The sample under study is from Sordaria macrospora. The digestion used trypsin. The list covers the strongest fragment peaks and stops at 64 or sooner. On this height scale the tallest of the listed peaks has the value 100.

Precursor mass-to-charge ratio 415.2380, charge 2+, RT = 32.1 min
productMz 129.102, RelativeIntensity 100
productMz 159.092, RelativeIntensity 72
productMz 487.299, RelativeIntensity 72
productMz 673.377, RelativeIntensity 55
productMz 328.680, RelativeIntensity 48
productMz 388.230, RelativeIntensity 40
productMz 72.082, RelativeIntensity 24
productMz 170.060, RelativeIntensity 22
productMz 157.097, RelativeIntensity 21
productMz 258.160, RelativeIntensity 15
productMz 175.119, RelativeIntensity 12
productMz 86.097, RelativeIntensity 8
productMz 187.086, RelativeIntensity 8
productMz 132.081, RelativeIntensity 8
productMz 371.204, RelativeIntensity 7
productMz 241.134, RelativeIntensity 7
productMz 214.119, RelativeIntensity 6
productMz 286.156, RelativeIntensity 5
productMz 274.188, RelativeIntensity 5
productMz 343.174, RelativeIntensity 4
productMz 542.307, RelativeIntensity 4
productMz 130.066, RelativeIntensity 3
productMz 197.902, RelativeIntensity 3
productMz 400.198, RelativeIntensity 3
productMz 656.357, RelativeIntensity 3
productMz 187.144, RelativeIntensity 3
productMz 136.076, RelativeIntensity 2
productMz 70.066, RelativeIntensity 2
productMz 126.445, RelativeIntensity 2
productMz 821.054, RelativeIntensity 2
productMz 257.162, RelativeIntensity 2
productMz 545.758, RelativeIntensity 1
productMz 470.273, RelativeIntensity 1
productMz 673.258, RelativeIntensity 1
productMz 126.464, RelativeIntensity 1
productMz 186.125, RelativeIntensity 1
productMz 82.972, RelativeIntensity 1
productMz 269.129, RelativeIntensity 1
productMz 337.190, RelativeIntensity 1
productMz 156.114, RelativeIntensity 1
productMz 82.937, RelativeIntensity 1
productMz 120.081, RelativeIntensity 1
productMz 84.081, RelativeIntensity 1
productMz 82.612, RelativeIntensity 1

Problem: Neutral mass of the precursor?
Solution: 828.461 Da = 2 × (m/z − 1.00728).

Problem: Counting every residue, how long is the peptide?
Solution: 7 residues in total.

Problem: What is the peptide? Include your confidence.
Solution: GVWVNVR
Reliability: 0.99

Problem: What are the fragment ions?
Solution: y1 = 175.119; y2 = 274.188; y3 = 388.230; y4 = 487.299; y5 = 673.377; y5^2 = 337.190; b2 = 157.097; b3 = 343.174; y2-NH3 = 257.162; y3-NH3 = 371.204; y4-NH3 = 470.273; y5-NH3 = 656.357; y5-NH3^2 = 328.680; a2 = 129.102; internal-VN-CO = 186.125; internal-VN = 214.119; internal-VW-CO = 258.160; internal-VW = 286.156; internal-WVN = 400.198; V immonium = 72.082; W immonium = 159.092

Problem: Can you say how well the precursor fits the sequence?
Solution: +1.0 ppm, based on a calculated m/z of 415.2376.